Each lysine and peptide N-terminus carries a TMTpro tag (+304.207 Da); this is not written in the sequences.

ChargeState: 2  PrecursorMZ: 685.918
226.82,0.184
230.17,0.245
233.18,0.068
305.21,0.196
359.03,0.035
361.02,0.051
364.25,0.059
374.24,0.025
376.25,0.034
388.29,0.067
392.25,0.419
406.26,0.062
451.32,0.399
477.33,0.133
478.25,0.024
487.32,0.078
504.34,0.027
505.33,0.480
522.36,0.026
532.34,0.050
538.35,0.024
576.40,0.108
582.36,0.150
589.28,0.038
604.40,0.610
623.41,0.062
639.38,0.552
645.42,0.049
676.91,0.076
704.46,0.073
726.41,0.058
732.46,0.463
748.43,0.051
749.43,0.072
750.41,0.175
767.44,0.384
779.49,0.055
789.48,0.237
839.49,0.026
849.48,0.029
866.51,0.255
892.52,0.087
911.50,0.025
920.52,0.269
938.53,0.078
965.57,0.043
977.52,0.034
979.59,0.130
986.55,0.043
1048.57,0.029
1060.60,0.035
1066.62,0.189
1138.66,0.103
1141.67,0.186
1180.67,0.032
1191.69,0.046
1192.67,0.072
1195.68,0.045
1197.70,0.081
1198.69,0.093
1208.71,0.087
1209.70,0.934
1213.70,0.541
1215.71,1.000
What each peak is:
ion	m/z
y1	451.32
y2	582.36
y3	639.38
y4	767.44
y5	866.51
y6	979.59
b1	392.25
b2	505.33
b3	604.40
b4	732.46
b5	789.48
b6	920.52
y4-H2O	749.43
y4-NH3	750.41
y5-NH3	849.48
b2-H2O	487.32
a1	364.25
a2	477.33
a3	576.40
a4	704.46
a6	892.52
precursor-H2O^2	676.91
whole tag	305.21
Possible peptides: {"SLVQGMK": 0.99}
Modified residues: only the fixed ones | Explained intensity: 52%

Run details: The peptides come from proteins digested with trypsin. Tandem mass spectra were obtained on Orbitrap Fusion Lumos.